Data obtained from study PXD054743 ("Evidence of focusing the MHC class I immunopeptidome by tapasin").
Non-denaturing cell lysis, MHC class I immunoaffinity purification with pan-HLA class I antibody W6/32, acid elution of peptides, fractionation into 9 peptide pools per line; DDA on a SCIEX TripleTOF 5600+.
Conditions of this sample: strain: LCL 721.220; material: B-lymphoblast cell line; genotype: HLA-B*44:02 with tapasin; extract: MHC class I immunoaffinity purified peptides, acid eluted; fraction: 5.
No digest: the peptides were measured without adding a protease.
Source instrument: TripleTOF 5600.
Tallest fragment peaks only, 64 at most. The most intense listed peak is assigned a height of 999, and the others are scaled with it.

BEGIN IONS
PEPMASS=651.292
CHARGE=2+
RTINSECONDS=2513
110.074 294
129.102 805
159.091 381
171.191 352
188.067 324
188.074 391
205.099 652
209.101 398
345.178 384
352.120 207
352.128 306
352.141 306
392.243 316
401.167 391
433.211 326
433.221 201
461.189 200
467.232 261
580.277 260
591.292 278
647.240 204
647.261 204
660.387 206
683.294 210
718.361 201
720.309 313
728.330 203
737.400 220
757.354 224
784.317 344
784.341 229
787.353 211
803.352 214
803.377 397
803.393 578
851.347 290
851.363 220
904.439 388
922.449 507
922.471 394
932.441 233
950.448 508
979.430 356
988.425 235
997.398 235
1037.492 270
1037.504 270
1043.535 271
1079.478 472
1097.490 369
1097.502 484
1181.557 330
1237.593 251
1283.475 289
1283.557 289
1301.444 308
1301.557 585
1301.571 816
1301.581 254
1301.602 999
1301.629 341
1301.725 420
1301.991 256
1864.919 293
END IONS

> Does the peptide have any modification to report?
Yes, it carries oxidation on M10.

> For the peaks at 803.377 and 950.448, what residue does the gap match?
For a gap of 147.071, the match is phenylalanine (F), with residue mass 147.068.

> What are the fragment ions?
110.074 (imm H), 159.091 (imm W), 205.099 (y1), 352.128 (y2), 433.221 (b4-H2O), 591.292 (b6-H2O), 787.353 (y7-CH4SO), 803.377 (b8), 851.347 (y7), 922.449 (a9), 932.441 (b9-H2O), 950.448 (b9), 988.425 (y8), 1037.492 (y9-CH4SO), 1079.478 (b10-H2O), 1097.490 (b10), 1301.571 (p)

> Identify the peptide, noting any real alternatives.
  EALHASHGFM(ox)W - near certain, 99%

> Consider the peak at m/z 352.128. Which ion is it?
What appears at m/z 352.128 is y2, namely the last 2 residues (MW), charge 1+.